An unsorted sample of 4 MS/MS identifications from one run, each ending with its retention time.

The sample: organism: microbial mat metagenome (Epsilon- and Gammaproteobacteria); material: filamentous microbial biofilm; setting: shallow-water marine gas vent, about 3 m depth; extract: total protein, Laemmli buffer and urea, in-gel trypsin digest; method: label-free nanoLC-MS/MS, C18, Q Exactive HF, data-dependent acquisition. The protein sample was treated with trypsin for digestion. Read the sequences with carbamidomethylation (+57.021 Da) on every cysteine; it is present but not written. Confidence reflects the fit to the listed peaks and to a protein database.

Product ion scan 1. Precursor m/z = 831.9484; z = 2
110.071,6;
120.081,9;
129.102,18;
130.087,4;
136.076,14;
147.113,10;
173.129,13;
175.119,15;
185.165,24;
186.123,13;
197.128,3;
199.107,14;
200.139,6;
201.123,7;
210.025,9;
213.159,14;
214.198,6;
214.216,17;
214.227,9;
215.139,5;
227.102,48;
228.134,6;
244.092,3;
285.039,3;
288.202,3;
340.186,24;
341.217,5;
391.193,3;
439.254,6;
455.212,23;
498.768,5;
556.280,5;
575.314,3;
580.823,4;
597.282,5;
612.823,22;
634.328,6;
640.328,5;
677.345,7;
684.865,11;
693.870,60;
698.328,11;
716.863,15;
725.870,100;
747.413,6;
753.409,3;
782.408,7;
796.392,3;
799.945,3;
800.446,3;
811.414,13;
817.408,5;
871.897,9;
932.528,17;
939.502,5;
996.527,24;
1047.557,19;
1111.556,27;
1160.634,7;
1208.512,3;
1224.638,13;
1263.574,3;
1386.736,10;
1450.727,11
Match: VIPELDGKLTGMSFR 99%
Peak labels:
110.071,6 "?";
120.081,9 "imm. F";
129.102,18 "?";
130.087,4 "?";
136.076,14 "?";
147.113,10 "?";
173.129,13 "?";
175.119,15 "y1";
185.165,24 "a2";
186.123,13 "internal GK";
197.128,3 "internal LT-H2O";
199.107,14 "internal PE-CO";
200.139,6 "?";
201.123,7 "?";
210.025,9 "?";
213.159,14 "b2";
214.198,6 "?";
214.216,17 "?";
214.227,9 "?";
215.139,5 "internal LT";
227.102,48 "internal PE";
228.134,6 "?";
244.092,3 "?";
285.039,3 "?";
288.202,3 "?";
340.186,24 "internal IPE";
341.217,5 "?";
391.193,3 "?";
439.254,6 "b4";
455.212,23 "internal PELD";
498.768,5 "y9^2";
556.280,5 "y10^2";
575.314,3 "?";
580.823,4 "?";
597.282,5 "y5";
612.823,22 "y11^2";
634.328,6 "?";
640.328,5 "internal PELDGK";
677.345,7 "y12^2";
684.865,11 "?";
693.870,60 "?";
698.328,11 "y6";
716.863,15 "y13-H2O^2";
725.870,100 "y13^2";
747.413,6 "?";
753.409,3 "?";
782.408,7 "y14^2";
796.392,3 "?";
799.945,3 "?";
800.446,3 "?";
811.414,13 "y7";
817.408,5 "?";
871.897,9 "?";
932.528,17 "?";
939.502,5 "y8";
996.527,24 "y9";
1047.557,19 "?";
1111.556,27 "y10";
1160.634,7 "?";
1208.512,3 "?";
1224.638,13 "y11";
1263.574,3 "?";
1386.736,10 "?";
1450.727,11 "y13"
RT: 118.3 min

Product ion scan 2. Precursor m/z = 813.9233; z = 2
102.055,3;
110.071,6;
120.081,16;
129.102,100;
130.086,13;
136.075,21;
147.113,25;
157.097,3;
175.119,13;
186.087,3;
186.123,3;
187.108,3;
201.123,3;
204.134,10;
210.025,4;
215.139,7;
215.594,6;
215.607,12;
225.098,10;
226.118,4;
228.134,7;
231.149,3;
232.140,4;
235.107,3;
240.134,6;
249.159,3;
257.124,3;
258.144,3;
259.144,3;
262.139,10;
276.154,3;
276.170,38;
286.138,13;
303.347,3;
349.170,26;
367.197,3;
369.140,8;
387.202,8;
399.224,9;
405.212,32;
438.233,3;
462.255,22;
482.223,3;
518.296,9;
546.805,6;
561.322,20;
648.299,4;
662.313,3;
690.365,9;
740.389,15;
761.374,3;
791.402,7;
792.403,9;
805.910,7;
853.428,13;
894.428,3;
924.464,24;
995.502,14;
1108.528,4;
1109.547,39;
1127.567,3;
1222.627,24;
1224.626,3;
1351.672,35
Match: FKEINAAYEVLSDK 99%
Peak labels:
102.055,3 "imm. E";
110.071,6 "?";
120.081,16 "imm. F";
129.102,100 "y1-H2O";
130.086,13 "y1-NH3";
136.075,21 "imm. Y";
147.113,25 "y1";
157.097,3 "?";
175.119,13 "?";
186.087,3 "internal NA";
186.123,3 "?";
187.108,3 "?";
201.123,3 "internal LS";
204.134,10 "?";
210.025,4 "?";
215.139,7 "?";
215.594,6 "?";
215.607,12 "?";
225.098,10 "?";
226.118,4 "?";
228.134,7 "internal IN";
231.149,3 "?";
232.140,4 "?";
235.107,3 "internal AY";
240.134,6 "internal KE-H2O";
249.159,3 "?";
257.124,3 "internal NAA";
258.144,3 "internal KE";
259.144,3 "b2-NH3";
262.139,10 "y2";
276.154,3 "?";
276.170,38 "b2";
286.138,13 "?";
303.347,3 "?";
349.170,26 "y3";
367.197,3 "?";
369.140,8 "?";
387.202,8 "b3-H2O";
399.224,9 "?";
405.212,32 "b3";
438.233,3 "?";
462.255,22 "y4";
482.223,3 "?";
518.296,9 "b4";
546.805,6 "?";
561.322,20 "y5";
648.299,4 "?";
662.313,3 "?";
690.365,9 "y6";
740.389,15 "y13^2";
761.374,3 "?";
791.402,7 "?";
792.403,9 "?";
805.910,7 "?";
853.428,13 "y7";
894.428,3 "?";
924.464,24 "y8";
995.502,14 "y9";
1108.528,4 "?";
1109.547,39 "y10";
1127.567,3 "?";
1222.627,24 "y11";
1224.626,3 "?";
1351.672,35 "y12"
RT: 109.0 min

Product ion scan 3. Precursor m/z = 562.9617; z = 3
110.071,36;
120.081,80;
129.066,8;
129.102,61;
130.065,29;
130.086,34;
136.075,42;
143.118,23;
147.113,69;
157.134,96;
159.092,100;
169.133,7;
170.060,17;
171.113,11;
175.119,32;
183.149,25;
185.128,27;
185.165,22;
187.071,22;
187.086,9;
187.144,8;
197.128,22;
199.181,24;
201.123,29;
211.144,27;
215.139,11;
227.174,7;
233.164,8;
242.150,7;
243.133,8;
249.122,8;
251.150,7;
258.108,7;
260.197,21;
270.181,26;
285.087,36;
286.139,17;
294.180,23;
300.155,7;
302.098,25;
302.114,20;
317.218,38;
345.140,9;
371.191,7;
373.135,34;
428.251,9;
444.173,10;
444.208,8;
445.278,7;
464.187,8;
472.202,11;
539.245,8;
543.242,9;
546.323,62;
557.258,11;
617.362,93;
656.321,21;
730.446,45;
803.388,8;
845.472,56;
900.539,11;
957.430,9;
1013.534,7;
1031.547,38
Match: AIGEDAVWDLATQGLK 99%
Peak labels:
110.071,36 "?";
120.081,80 "?";
129.066,8 "?";
129.102,61 "y1-H2O";
130.065,29 "?";
130.086,34 "y1-NH3";
136.075,42 "?";
143.118,23 "internal IG-CO";
147.113,69 "y1";
157.134,96 "a2";
159.092,100 "imm. W";
169.133,7 "?";
170.060,17 "?";
171.113,11 "internal IG";
175.119,32 "?";
183.149,25 "?";
185.128,27 "b2";
185.165,22 "?";
187.071,22 "internal GE";
187.086,9 "?";
187.144,8 "?";
197.128,22 "?";
199.181,24 "?";
201.123,29 "?";
211.144,27 "?";
215.139,11 "?";
227.174,7 "?";
233.164,8 "?";
242.150,7 "b3";
243.133,8 "?";
249.122,8 "?";
251.150,7 "?";
258.108,7 "?";
260.197,21 "y2";
270.181,26 "?";
285.087,36 "?";
286.139,17 "internal DAV";
294.180,23 "?";
300.155,7 "internal IGE";
302.098,25 "internal GED";
302.114,20 "internal WD";
317.218,38 "y3";
345.140,9 "?";
371.191,7 "b4";
373.135,34 "internal GEDA";
428.251,9 "y4-NH3";
444.173,10 "?";
444.208,8 "?";
445.278,7 "y4";
464.187,8 "?";
472.202,11 "?";
539.245,8 "b6-H2O";
543.242,9 "?";
546.323,62 "y5";
557.258,11 "b6";
617.362,93 "y6";
656.321,21 "b7";
730.446,45 "y7";
803.388,8 "?";
845.472,56 "y8";
900.539,11 "?";
957.430,9 "b9";
1013.534,7 "y9-H2O";
1031.547,38 "y9"
RT: 142.7 min

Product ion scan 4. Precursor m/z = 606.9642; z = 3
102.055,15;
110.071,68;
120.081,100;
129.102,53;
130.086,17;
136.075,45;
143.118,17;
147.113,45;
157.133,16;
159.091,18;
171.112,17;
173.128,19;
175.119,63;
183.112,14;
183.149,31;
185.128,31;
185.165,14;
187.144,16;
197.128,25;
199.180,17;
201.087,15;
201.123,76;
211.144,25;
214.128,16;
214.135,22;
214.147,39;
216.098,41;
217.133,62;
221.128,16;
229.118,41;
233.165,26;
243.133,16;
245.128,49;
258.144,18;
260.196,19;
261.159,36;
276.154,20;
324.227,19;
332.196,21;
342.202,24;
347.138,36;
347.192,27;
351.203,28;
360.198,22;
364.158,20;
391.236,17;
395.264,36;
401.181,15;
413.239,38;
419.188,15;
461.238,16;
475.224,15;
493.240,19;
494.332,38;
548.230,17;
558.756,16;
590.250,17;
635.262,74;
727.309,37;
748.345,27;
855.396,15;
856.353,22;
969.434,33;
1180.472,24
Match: DIIAILGMDELSEEDR 99%
Peak labels:
102.055,15 "imm. E";
110.071,68 "?";
120.081,100 "?";
129.102,53 "?";
130.086,17 "?";
136.075,45 "?";
143.118,17 "?";
147.113,45 "?";
157.133,16 "?";
159.091,18 "?";
171.112,17 "?";
173.128,19 "?";
175.119,63 "y1";
183.112,14 "?";
183.149,31 "?";
185.128,31 "?";
185.165,14 "?";
187.144,16 "?";
197.128,25 "?";
199.180,17 "?";
201.087,15 "?";
201.123,76 "a2";
211.144,25 "?";
214.128,16 "?";
214.135,22 "?";
214.147,39 "?";
216.098,41 "?";
217.133,62 "?";
221.128,16 "?";
229.118,41 "b2";
233.165,26 "?";
243.133,16 "?";
245.128,49 "?";
258.144,18 "?";
260.196,19 "?";
261.159,36 "?";
276.154,20 "?";
324.227,19 "?";
332.196,21 "?";
342.202,24 "b3";
347.138,36 "?";
347.192,27 "?";
351.203,28 "?";
360.198,22 "?";
364.158,20 "?";
391.236,17 "?";
395.264,36 "?";
401.181,15 "y3-H2O";
413.239,38 "b4";
419.188,15 "y3";
461.238,16 "?";
475.224,15 "?";
493.240,19 "?";
494.332,38 "?";
548.230,17 "y4";
558.756,16 "?";
590.250,17 "?";
635.262,74 "y5";
727.309,37 "?";
748.345,27 "y6";
855.396,15 "?";
856.353,22 "?";
969.434,33 "?";
1180.472,24 "y10"
RT: 150.2 min